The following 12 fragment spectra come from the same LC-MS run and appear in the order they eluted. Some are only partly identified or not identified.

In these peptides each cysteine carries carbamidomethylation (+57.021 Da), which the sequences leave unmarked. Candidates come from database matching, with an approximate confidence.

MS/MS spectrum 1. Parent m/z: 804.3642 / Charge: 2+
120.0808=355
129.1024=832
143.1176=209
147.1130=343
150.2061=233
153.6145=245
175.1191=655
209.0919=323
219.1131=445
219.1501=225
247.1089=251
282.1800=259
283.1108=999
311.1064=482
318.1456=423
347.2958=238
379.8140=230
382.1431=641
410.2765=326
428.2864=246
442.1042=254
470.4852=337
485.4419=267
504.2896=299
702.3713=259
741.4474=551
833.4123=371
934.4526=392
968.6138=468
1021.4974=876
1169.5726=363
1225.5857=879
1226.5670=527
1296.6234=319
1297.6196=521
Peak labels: 175.1191 = y1 +R | 504.2896 = y4 +SNK | 833.4123 = y7 +AEE | 934.4526 = y8 +T | 1021.4974 = y9 +S | 1225.5857 = y11 +GF | 1296.6234 = y12 +A | 311.1064 = b2 +M[+15.9949]Y | 382.1431 = b3 +A | 247.1089 = b2-CH4SO | 318.1456 = b3-CH4SO | 283.1108 = a2 | 120.0808 = immonium F | 1297.6196 = y12 M+1
Rank 1: M[+15.9949]YAGFSTAEESNKR via the M+1 peak
Assignment confidence: 99%
Alternatives: nothing close

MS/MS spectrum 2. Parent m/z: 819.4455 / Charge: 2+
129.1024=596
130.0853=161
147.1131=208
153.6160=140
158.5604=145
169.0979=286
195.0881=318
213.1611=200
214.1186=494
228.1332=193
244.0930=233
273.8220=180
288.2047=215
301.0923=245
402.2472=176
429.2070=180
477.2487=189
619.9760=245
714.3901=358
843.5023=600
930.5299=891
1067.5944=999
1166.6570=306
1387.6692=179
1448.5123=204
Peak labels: 288.2047 = y2 +LR | 402.2472 = y3 +N | 843.5023 = y8 | 930.5299 = y9 +S | 1067.5944 = y10 +H | 1166.6570 = y11 +V | 228.1332 = b2 +IN | 244.0930 = internal QD
Rank 1: INQDVHSGGTLLNLR via the M+1 peak
Assignment confidence: 99%
Alternatives: nothing close

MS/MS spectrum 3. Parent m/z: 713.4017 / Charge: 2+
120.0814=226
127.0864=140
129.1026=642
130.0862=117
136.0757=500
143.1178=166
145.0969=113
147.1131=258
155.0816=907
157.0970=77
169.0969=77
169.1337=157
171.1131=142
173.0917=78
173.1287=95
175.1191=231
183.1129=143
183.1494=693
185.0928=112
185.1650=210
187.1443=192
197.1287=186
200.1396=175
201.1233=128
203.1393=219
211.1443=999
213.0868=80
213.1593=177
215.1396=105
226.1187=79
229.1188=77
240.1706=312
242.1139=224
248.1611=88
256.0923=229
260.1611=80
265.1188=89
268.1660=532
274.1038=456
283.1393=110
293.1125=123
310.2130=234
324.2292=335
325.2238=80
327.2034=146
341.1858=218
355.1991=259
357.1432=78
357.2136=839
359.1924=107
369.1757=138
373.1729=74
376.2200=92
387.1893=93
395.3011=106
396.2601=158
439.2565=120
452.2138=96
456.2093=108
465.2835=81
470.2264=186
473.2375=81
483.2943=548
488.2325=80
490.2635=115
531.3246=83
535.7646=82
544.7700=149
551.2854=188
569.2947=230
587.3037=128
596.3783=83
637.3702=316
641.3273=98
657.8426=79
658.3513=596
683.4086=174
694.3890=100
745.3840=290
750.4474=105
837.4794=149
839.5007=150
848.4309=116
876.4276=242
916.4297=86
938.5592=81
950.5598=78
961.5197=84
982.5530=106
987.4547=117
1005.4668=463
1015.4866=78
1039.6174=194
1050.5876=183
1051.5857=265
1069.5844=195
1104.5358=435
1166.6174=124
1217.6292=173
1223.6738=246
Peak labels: 203.1393 = y2 +IA | 260.1611 = y3 +G | 357.2136 = y4 +P | 839.5007 = y9 | 938.5592 = y10 +V | 1039.6174 = y11 +T | 274.1038 = b3 +GDT | 387.1893 = b4 +I | 488.2325 = b5 +T | 587.3037 = b6 +V | 982.5530 = b10 | 1069.5844 = b11 +S | 1223.6738 = b13 +PG | 256.0923 = b3-H2O | 369.1757 = b4-H2O | 470.2264 = b5-H2O | 569.2947 = b6-H2O | 1051.5857 = b11-H2O | 359.1924 = a4
Rank 1: GDTITVKPVASPGIA
Assignment confidence: 99%
Alternatives: nothing close

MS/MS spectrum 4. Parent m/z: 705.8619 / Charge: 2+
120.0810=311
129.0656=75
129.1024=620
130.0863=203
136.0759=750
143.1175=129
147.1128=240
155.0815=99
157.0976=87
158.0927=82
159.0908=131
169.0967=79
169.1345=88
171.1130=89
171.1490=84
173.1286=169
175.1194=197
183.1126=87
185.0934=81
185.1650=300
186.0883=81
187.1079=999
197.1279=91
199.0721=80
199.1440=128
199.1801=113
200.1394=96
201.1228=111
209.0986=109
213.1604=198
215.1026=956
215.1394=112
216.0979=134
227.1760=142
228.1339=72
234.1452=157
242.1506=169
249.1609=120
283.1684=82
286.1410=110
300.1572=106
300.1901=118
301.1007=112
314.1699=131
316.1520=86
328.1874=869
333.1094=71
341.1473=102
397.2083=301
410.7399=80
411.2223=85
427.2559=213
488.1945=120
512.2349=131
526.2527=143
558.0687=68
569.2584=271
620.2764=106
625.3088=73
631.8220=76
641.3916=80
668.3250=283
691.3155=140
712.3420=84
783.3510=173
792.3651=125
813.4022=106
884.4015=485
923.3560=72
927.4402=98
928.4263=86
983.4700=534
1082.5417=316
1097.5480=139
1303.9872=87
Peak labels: 147.1128 = y1 +K | 234.1452 = y2 +S | 397.2083 = y3 +Y | 512.2349 = y4 +D | 569.2584 = y5 +G | 668.3250 = y6 +V | 783.3510 = y7 +D | 884.4015 = y8 +T | 983.4700 = y9 +V | 1082.5417 = y10 +V | 215.1026 = b2 +DV | 328.1874 = b3 +I | 427.2559 = b4 +V | 129.1024 = y1-H2O | 130.0863 = y1-NH3 | 187.1079 = a2 | 300.1901 = a3 | 157.0976 = internal VG | 171.1490 = internal VV-CO | 173.1286 = internal VT-CO | 183.1126 = internal VT-H2O | 185.1650 = internal VI-CO | 199.1440 = internal VV | 201.1228 = internal VT | 213.1604 = internal VI | 316.1520 = internal VTD | 136.0759 = immonium Y
Rank 1: DVIVVTDVGDYSK via the M+1 peak
Assignment confidence: 99%
Alternatives: nothing close

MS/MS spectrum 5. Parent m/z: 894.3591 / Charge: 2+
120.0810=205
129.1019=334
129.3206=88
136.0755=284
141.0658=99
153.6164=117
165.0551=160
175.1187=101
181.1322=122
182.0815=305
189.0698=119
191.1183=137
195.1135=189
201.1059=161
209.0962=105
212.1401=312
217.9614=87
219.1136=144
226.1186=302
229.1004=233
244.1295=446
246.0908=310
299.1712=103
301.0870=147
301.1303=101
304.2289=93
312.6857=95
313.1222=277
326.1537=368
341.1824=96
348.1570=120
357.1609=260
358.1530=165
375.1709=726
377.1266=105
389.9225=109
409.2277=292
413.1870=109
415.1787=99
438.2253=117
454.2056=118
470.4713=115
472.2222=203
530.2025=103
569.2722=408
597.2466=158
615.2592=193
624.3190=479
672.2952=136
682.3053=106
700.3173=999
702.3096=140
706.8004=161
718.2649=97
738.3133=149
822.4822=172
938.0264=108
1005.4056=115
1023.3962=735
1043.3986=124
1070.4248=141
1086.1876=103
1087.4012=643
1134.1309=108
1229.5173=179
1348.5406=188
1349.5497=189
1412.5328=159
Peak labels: 182.0815 = y1 +Y | 313.1222 = y2 +M | 1087.4012 = y12 | 244.1295 = b2 +KD | 375.1709 = b3 +M | 472.2222 = b4 +P | 569.2722 = b5 +P | 700.3173 = b6 +M | 1229.5173 = b13 | 615.2592 = b13^2+ | 226.1186 = b2-H2O | 357.1609 = b3-H2O | 682.3053 = b6-H2O | 246.0908 = internal GGM | 326.1537 = internal MPP | 136.0755 = immonium Y
Rank 1: KDMPPMPGGGM[+15.9949]GGMGGMY via the M+1 peak
Assignment confidence: 85%
Alternatives: KDMPPMP[+15.9949]GGGMGGMGGMY via the M+1 peak, probability 5%
Localization is not certain.

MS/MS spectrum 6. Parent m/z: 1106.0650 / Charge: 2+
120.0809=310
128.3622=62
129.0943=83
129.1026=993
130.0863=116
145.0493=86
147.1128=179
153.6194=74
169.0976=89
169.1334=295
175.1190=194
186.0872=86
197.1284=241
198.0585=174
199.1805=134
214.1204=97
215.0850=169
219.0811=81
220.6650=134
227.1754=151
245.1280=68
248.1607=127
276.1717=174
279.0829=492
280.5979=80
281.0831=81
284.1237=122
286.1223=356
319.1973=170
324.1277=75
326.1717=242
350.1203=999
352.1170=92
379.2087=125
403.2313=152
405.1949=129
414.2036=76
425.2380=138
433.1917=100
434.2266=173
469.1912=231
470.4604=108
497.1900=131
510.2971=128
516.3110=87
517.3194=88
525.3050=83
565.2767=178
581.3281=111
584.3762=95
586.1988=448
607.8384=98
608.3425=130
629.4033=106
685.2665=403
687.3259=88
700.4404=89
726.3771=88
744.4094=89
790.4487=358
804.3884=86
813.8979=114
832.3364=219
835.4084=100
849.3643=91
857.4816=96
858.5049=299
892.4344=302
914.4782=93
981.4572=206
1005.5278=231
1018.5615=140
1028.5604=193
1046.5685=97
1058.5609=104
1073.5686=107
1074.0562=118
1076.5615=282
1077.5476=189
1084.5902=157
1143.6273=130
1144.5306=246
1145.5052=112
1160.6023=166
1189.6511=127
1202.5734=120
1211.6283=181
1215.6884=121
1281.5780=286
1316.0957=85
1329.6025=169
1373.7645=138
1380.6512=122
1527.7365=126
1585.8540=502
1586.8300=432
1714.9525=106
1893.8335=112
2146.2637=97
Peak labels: 147.1128 = y1 +K | 248.1607 = y2 +T | 319.1973 = y3 +A | 434.2266 = y4 +D | 835.4084 = y9 | 892.4344 = y10 +G | 1005.5278 = y11 +L | 1076.5615 = y12 +A | 1189.6511 = y13 +I | 1373.7645 = y15 +AL | 1585.8540 = y17 +PD | 857.4816 = y18^2+ +K | 279.0829 = b2 +M[+15.9949]M | 350.1203 = b3 +A | 497.1900 = b4 +F | 129.1026 = y1-H2O | 130.0863 = y1-NH3 | 1058.5609 = y12-H2O | 215.0850 = b2-CH4SO | 286.1223 = b3-CH4SO | 433.1917 = b4-CH4SO | 469.1912 = a4 | 1073.5686 = precursor-CH4SO^2+ | 284.1237 = internal PDA | 581.3281 = internal PDALIA | 120.0809 = immonium F
Rank 1: M[+15.9949]MAFKPDALIALGGGSSIDATK via the M+1 peak
Assignment confidence: 90%
Alternatives: MM[+15.9949]AFKPDALIALGGGSSIDATK via the M+1 peak, probability 5%
Localization is not certain.

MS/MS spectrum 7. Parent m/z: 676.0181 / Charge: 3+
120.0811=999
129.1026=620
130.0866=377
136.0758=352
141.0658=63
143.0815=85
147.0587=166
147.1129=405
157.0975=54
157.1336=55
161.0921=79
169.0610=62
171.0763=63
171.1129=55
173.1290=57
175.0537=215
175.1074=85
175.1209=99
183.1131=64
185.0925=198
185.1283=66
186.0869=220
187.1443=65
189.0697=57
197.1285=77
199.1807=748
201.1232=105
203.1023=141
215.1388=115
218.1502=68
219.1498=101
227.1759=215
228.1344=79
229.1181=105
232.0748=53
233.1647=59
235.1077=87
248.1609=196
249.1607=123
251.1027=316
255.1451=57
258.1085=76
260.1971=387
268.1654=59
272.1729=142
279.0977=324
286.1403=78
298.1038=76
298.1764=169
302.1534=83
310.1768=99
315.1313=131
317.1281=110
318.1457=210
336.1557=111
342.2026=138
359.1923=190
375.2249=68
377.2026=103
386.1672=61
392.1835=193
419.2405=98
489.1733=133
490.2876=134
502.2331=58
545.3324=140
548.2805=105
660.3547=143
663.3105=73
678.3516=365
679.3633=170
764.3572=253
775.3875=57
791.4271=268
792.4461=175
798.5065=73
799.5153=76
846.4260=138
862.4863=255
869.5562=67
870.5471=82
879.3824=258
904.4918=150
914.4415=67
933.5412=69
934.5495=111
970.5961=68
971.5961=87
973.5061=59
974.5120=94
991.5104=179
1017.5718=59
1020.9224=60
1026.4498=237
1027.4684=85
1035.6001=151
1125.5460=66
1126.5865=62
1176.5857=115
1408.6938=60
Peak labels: 147.1129 = y1 +K | 260.1971 = y2 +L | 375.2249 = y3 +D | 545.3324 = y5 +GI | 660.3547 = y6 +N[+0.9840] | 775.3875 = y7 +D | 846.4260 = y8 +A | 974.5120 = y9 +K | 1408.6938 = y13 | 227.1759 = b2 +II | 342.2026 = b3 +D | 129.1026 = y1-H2O | 130.0866 = y1-NH3 | 199.1807 = a2 | 286.1403 = internal N[+0.9840]GI | 392.1835 = internal IDY | 120.0811 = immonium F | 136.0758 = immonium Y
Rank 1: IIDYIADTFKADN[+0.9840]GIDLK
Assignment confidence: 99%
Alternatives: nothing close

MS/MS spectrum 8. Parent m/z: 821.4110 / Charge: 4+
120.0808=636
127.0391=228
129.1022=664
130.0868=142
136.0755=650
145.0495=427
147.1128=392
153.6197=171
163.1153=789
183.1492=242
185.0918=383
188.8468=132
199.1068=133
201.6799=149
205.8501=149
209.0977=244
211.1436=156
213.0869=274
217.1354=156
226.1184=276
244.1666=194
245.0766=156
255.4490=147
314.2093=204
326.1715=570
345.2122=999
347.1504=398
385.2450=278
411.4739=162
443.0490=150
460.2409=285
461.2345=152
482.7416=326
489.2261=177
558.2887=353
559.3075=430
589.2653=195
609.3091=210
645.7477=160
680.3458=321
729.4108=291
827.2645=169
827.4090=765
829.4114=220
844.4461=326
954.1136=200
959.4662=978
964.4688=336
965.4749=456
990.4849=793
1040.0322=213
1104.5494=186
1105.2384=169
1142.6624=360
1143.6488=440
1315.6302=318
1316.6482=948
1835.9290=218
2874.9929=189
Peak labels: 147.1128 = y1 +K | 345.2122 = y3 +PT | 460.2409 = y4 +D | 559.3075 = y5 +V | 729.4108 = y7 +GI | 844.4461 = y8 +N[+0.9840] | 959.4662 = y9 +D | 558.2887 = b5 | 1040.0322 = b19^2+ | 129.1022 = y1-H2O | 130.0868 = y1-NH3 | 827.4090 = y8-NH3 | 211.1436 = b2-NH3 | 314.2093 = internal VLT | 589.2653 = internal PGVGYD | 136.0755 = immonium Y
Rank 1: VKNSEPGVGYDVLTDKYVNMIDN[+0.9840]GIVDPTK via the M+1 peak
Assignment confidence: 90%
Alternatives: nothing close

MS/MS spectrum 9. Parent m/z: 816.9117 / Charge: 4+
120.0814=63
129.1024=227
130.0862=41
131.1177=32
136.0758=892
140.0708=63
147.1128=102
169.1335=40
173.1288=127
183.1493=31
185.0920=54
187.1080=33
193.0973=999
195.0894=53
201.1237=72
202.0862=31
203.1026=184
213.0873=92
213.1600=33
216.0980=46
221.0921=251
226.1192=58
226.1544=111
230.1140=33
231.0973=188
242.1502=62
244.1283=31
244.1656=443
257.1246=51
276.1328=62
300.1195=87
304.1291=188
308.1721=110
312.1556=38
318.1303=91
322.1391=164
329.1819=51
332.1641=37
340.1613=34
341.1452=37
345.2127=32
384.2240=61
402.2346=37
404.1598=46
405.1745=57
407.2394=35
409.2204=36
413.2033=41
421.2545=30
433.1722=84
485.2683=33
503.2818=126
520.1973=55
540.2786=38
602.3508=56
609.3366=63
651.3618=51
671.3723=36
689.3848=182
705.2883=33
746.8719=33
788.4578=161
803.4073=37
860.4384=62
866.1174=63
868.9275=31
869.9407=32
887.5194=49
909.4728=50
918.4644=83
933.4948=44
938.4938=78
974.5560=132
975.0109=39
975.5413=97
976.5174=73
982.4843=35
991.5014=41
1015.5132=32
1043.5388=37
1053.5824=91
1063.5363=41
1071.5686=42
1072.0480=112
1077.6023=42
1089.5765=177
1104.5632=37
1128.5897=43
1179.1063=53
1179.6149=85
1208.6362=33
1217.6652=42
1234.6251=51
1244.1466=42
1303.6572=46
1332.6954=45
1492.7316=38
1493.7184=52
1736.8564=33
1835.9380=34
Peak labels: 147.1128 = y1 +K | 244.1656 = y2 +P | 345.2127 = y3 +T | 402.2346 = y4 +G | 503.2818 = y5 +T | 602.3508 = y6 +V | 689.3848 = y7 +S | 788.4578 = y8 +V | 887.5194 = y9 +V | 974.5560 = y10 +S | 1089.5765 = y11 +D | 1217.6652 = y12 +K | 609.3366 = y12^2+ | 1332.6954 = y13 +D | 1492.7316 = y14 +C | 746.8719 = y14^2+ | 803.4073 = y15^2+ +I | 1736.8564 = y16 +M | 868.9275 = y16^2+ | 1835.9380 = y17 +V | 918.4644 = y17^2+ | 975.0109 = y18^2+ +I | 1043.5388 = y19^2+ +H | 1072.0480 = y20^2+ +G | 1128.5897 = y21^2+ +I | 1179.1063 = y22^2+ +T | 909.4728 = y25^3+ +LQQ | 938.4938 = y26^3+ +S | 221.0921 = b2 +GY | 322.1391 = b3 +T | 129.1024 = y1-H2O | 130.0862 = y1-NH3 | 226.1544 = y2-H2O | 384.2240 = y4-H2O | 485.2683 = y5-H2O | 671.3723 = y7-H2O | 1071.5686 = y11-H2O | 1063.5363 = y20-NH3^2+ | 1234.6251 = y23-NH3^2+ | 304.1291 = b3-H2O | 433.1722 = b4-H2O | 520.1973 = b5-H2O | 193.0973 = a2 | 173.1288 = internal SL-CO | 187.1080 = internal SV | 195.0894 = internal GH | 201.1237 = internal SL | 203.1026 = internal TE-CO | 213.0873 = internal TE-H2O | 213.1600 = internal IV | 230.1140 = internal QT | 231.0973 = internal TE | 242.1502 = internal LQ | 244.1283 = internal DK | 257.1246 = internal QQ | 300.1195 = internal TES-H2O | 308.1721 = internal IGH | 318.1303 = internal TES | 329.1819 = internal SLQ | 404.1598 = internal CDK | 407.2394 = internal GHIV | 409.2204 = internal TIGH | 421.2545 = internal IGHI | 136.0758 = immonium Y | 1179.6149 = y22^2+ M+1
Rank 1: GYTESLQQTIGHIVMICDKDSVVSVTGTPK via the M+1 peak
Assignment confidence: 90%
Alternatives: nothing close

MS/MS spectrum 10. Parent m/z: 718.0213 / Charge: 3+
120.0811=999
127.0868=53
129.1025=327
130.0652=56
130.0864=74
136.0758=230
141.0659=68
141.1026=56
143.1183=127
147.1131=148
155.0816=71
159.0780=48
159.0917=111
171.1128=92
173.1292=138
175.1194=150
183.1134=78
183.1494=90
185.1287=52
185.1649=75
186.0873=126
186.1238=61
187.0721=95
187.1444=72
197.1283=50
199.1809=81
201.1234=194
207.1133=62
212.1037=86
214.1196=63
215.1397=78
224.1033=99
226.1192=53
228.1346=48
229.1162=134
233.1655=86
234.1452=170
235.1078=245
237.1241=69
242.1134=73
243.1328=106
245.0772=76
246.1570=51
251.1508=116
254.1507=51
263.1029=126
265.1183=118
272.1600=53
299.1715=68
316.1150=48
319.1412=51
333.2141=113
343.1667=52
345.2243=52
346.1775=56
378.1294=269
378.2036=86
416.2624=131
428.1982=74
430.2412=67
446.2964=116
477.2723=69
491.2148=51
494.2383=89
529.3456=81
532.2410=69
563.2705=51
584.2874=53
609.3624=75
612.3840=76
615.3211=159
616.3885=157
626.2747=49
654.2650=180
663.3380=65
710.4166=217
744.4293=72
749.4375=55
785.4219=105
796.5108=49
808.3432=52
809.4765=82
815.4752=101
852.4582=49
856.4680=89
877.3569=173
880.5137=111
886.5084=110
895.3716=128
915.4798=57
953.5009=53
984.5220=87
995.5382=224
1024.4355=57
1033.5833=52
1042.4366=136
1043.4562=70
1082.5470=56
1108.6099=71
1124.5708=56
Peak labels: 147.1131 = y1 +K | 234.1452 = y2 +S | 333.2141 = y3 +V | 446.2964 = y4 +L | 609.3624 = y5 +Y | 710.4166 = y6 +T | 809.4765 = y7 +V | 880.5137 = y8 +A | 995.5382 = y9 +D | 1108.6099 = y10 +L | 251.1508 = b2 +IH | 494.2383 = b4 +QD | 654.2650 = b5 +C | 808.3432 = b7 +PG | 895.3716 = b8 +S | 1042.4366 = b9 +F | 129.1025 = y1-H2O | 130.0864 = y1-NH3 | 215.1397 = y4-NH3^2+ | 877.3569 = b8-H2O | 1024.4355 = b9-H2O | 626.2747 = a5 | 224.1033 = internal PGS-H2O | 242.1134 = internal PGS | 254.1507 = internal AVT-H2O | 272.1600 = internal AVT | 378.2036 = internal TYL | 477.2723 = internal VTYL | 120.0811 = immonium F | 136.0758 = immonium Y
Rank 1: IHQDCPGSFLDAVTYLVSK via the M+2 peak
Assignment confidence: 90%
Alternatives: nothing close

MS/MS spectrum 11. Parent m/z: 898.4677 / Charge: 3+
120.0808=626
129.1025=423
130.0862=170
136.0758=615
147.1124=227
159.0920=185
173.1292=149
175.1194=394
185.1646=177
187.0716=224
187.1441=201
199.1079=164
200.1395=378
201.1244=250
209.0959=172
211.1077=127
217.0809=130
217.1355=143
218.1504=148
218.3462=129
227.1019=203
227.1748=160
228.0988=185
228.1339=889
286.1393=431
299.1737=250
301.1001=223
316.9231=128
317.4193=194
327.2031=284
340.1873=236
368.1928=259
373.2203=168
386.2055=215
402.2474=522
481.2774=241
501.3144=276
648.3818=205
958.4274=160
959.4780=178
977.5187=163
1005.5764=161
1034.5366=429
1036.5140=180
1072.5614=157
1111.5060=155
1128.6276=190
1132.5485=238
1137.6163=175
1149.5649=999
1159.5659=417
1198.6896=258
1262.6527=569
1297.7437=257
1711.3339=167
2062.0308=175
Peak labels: 175.1194 = y1 +R | 402.2474 = y3 +LN | 501.3144 = y4 +V | 648.3818 = y5 +F | 977.5187 = y8 +SNQ | 1034.5366 = y9 +G | 1149.5649 = y10 +N[+0.9840] | 1262.6527 = y11 +L | 228.1339 = b2 +LN | 327.2031 = b3 +V | 959.4780 = b9 | 1072.5614 = b10 +I | 1132.5485 = y10-NH3 | 211.1077 = b2-NH3 | 200.1395 = a2 | 173.1292 = internal VT-CO | 201.1244 = internal VT | 217.0809 = internal TD | 227.1748 = internal LL | 286.1393 = internal LN[+0.9840]G | 120.0808 = immonium F
Rank 1: LNVTDDSLTISGTLLN[+0.9840]GSNQFVLNR via the M+1 peak
Assignment confidence: 90%
Alternatives: nothing close

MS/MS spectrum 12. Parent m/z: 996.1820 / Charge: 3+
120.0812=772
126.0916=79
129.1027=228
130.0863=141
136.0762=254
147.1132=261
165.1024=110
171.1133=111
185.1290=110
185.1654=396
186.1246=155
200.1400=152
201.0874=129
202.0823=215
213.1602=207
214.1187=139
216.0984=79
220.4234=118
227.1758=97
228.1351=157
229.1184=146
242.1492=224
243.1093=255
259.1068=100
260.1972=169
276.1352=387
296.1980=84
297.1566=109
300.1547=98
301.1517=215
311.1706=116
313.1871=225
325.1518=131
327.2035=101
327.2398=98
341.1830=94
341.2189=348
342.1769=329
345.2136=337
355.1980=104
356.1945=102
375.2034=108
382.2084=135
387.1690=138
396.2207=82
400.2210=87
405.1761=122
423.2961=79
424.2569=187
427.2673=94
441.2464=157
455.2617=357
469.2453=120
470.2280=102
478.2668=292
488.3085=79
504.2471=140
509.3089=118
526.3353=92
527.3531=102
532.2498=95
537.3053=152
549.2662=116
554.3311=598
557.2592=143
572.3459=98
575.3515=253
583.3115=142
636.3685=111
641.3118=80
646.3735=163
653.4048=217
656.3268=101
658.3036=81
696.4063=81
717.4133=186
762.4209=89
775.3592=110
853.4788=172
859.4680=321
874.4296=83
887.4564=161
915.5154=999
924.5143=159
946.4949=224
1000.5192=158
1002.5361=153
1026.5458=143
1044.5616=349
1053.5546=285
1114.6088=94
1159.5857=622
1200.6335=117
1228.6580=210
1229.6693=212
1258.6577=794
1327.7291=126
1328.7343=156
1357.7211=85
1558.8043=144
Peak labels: 147.1132 = y1 +K | 260.1972 = y2 +L | 488.3085 = y4 +EV | 646.3735 = y6 +AS | 717.4133 = y7 +A | 915.5154 = y9 +PT | 1044.5616 = y10 +E | 1159.5857 = y11 +D | 1258.6577 = y12 +V | 1357.7211 = y13 +V | 1558.8043 = y15 +SN | 213.1602 = b2 +VI | 341.2189 = b3 +Q | 455.2617 = b4 +N | 554.3311 = b5 +V | 653.4048 = b6 +V | 853.4788 = b8 +EA | 924.5143 = b9 +A | 1053.5546 = b10 +E | 1200.6335 = b11 +F | 129.1027 = y1-H2O | 130.0863 = y1-NH3 | 1026.5458 = y10-H2O | 537.3053 = b5-NH3 | 636.3685 = b6-NH3 | 185.1654 = a2 | 427.2673 = a4 | 526.3353 = a5 | 186.1246 = internal NV-CO | 200.1400 = internal QV-CO | 201.0874 = internal EA | 202.0823 = internal SN | 214.1187 = internal NV | 228.1351 = internal QV | 229.1184 = internal VE | 242.1492 = internal IQ | 243.1093 = internal QN | 276.1352 = internal FQ | 300.1547 = internal VEA | 301.1517 = internal VSN | 313.1871 = internal NVV | 341.1830 = internal PTAA | 342.1769 = internal QNV | 356.1945 = internal IQN | 375.2034 = internal FQV | 387.1690 = internal EFQ-H2O | 400.2210 = internal VSNV | 405.1761 = internal EFQ | 441.2464 = internal QNVV | 504.2471 = internal EFQV | 557.2592 = internal PTAASE | 120.0812 = immonium F
Rank 1: VIQNVVEAAEFQVSNVVDEPTAASEVLK via the M+1 peak
Assignment confidence: 80%
Alternatives: VIQNVVEAAEFQ[+0.9840]VSNVVDEPTAASEVLK, probability 15%
The 1 Da shift has two readings: isotope or deamidation.

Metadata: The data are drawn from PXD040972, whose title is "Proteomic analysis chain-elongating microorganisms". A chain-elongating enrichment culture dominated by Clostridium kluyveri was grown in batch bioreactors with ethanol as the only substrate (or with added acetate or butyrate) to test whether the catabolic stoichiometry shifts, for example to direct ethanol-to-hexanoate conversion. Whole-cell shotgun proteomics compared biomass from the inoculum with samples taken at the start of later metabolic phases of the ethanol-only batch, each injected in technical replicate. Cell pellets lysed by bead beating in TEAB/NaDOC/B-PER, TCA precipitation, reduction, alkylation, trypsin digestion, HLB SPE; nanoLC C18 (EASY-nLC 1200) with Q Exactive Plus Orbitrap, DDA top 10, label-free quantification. Conditions of this sample: organism: Clostridium kluyveri-dominated enrichment culture; material: cell pellet; medium: mineral medium. Digestion enzyme: trypsin. Peptide fragmentation: HCD.